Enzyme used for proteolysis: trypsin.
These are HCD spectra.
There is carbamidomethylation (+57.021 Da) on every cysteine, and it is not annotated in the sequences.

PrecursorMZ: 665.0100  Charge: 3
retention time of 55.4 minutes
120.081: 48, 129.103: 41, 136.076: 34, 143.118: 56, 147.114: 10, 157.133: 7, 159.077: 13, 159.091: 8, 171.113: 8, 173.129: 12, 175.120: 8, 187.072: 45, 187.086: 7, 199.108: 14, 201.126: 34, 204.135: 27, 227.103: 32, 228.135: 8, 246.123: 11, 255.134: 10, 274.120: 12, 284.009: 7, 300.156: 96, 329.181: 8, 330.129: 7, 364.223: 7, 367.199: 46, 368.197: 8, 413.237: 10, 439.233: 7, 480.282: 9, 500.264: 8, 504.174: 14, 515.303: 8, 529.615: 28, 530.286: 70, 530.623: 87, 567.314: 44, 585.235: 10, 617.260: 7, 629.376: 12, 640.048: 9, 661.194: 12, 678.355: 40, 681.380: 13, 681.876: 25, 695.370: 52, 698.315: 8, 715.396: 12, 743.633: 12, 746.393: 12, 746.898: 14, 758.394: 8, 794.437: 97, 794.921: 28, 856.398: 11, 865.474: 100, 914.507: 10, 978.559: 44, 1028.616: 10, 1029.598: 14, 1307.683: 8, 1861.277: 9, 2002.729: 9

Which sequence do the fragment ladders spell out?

The precursor has m/z 665.0100 and charge 3+, which gives a neutral mass of 1992.008 Da.

y series read C-terminus first; origin at water plus a proton (19.018):
y1 147.114: +128.096 = K
y2 204.135: +57.021 = G
y3 367.199: +163.064 = Y
y4 480.282: +113.083 = L/I
y5 567.314: +87.032 = S
y6 695.370: +128.056 = Q
y7 794.437: +99.067 = V
y8 865.474: +71.037 = A
y9 978.559: +113.085 = L/I
y? 1307.683: +329.124 = a gap, not read here
From: last y ion; to: whole peptide (MH+); difference: 685.33 = a gap, not read here

Stepping through the b ions from the N-terminus, beginning from a proton (1.007):
b? 187.072: +186.065 = maybe W, or A + D, or E + G; order not shown
b? 300.156: +113.084 = L/I
b? 413.237: +113.081 = L/I
b? 500.264: +87.027 = S

Across the two ladders, b 500.264 to the complement of y 1307.683: 186.08 = W

Together the steps give {186.065}LLSW{329.124}LAVQSLYGK, with each open stretch written as its mass. Each L may be isoleucine.

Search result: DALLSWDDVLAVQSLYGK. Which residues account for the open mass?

DA weighs 186.064, for the gap of 186.065.
DDV weighs 329.122, for the gap of 329.124.
Whole peptide: calculated 1992.020 Da, measured 1992.008.

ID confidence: 90%
Labelled peaks: [(147.114, "y1"), (204.135, "y2"), (367.199, "y3"), (480.282, "y4"), (567.314, "y5"), (695.370, "y6"), (794.437, "y7"), (865.474, "y8"), (978.559, "y9"), (1307.683, "y12"), (187.072, "b2"), (300.156, "b3"), (413.237, "b4"), (500.264, "b5"), (129.103, "y1-H2O"), (678.355, "y6-NH3"), (159.077, "a2"), (143.118, "internal-AV-CO"), (171.113, "internal-AV"), (228.135, "internal-VQ"), (246.123, "internal-SW-CO"), (274.120, "internal-SW"), (329.181, "internal-QSL"), (330.129, "internal-DDV"), (504.174, "internal-SWDD"), (136.076, "imm Y"), (159.091, "imm W")]